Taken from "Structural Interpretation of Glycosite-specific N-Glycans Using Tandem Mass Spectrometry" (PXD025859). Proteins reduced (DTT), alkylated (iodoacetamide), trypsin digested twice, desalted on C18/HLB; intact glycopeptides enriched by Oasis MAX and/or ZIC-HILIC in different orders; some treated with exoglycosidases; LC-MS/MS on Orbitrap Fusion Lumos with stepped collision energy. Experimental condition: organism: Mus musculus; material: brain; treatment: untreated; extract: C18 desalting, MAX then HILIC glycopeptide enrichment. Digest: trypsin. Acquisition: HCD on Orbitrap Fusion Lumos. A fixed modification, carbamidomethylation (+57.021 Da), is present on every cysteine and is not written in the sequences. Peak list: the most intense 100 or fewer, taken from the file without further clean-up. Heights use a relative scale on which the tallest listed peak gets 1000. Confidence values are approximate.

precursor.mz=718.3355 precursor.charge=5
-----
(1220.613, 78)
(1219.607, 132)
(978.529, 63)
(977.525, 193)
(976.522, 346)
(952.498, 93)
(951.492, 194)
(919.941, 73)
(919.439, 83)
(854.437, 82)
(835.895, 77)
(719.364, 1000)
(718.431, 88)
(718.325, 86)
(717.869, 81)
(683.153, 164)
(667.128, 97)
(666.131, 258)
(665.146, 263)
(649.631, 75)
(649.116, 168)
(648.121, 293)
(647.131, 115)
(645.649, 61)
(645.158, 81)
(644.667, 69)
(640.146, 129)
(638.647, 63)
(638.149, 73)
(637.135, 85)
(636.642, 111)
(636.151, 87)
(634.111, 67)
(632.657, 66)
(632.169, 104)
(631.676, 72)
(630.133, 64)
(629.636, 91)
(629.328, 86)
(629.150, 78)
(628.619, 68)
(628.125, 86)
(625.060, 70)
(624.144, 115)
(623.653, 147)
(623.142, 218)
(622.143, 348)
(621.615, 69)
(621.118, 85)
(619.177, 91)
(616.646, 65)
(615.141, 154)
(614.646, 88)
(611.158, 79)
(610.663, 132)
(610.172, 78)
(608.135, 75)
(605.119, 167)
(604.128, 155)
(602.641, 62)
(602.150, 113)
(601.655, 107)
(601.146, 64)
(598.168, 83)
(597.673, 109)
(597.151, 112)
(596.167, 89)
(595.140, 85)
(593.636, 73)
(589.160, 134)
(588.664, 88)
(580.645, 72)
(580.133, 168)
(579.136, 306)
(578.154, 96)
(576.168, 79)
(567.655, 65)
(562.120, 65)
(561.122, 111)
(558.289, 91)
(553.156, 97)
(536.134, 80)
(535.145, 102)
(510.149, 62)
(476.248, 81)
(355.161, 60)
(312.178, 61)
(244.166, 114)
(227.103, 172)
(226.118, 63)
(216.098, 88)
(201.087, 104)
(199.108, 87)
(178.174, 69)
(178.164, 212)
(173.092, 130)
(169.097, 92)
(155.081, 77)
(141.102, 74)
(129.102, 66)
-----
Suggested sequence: AEPEKSEGAAEEQPEPAPAPEQEAAAPGPAAGGEAPK, carrying a sodium ion in place of a proton (+21.982 Da) at an undetermined site 40%
Neutral mass: 3586.641 Da
Labelled peaks: 129.10 [y1-H2O] | 173.09 [a2] | 201.09 [b2] | 244.17 [y2] | 476.25 [y11++] | 558.29 [y6] | 629.33 [y7] | 854.44 [y10] | 919.44 [y20++] | 919.94 [y20++ iso1] | 951.49 [y11] | 952.50 [y11 iso1]